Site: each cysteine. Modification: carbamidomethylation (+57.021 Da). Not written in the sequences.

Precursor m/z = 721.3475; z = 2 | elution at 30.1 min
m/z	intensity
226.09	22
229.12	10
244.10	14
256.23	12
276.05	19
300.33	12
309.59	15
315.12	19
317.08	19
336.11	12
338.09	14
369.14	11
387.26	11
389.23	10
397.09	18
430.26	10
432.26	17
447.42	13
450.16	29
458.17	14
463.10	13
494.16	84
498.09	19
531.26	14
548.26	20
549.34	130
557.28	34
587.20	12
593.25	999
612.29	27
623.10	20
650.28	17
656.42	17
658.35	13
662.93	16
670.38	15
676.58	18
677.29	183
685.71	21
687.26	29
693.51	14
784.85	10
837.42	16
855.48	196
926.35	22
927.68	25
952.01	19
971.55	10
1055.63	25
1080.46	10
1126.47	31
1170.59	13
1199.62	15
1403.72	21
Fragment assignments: 244.10 y2; 687.26 y6; 855.48 y8; 926.35 y9; 1055.63 y10; 1126.47 y11; 226.09 y2-18
Proposed peptide: DAEAEAPAKEDAPK [good, 90%]
Modified residues: none | Elemental formula: C60H96N16O25 | Calculated monoisotopic mass: 1440.6733 Da | Error: +5.0 ppm | Share of listed intensity explained: 14% | Bonds covered: 6 of 13 | Neutral mass: 1440.680 Da | Stretches of unproven order: D1-E3, P7-A8, K9-A12, P13-K14

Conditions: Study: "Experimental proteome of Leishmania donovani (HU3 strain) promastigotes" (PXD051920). Organism(s): Leishmania donovani. The sample: strain: HU3; material: promastigote cells; time: mid-logarithmic growth phase; medium: RPMI with 10% fetal bovine serum and hemin. The protein sample was treated with trypsin for digestion. Tandem mass spectra were obtained on LTQ Orbitrap Velos. Low-resolution MS/MS; allow 0.5 m/z on fragment masses.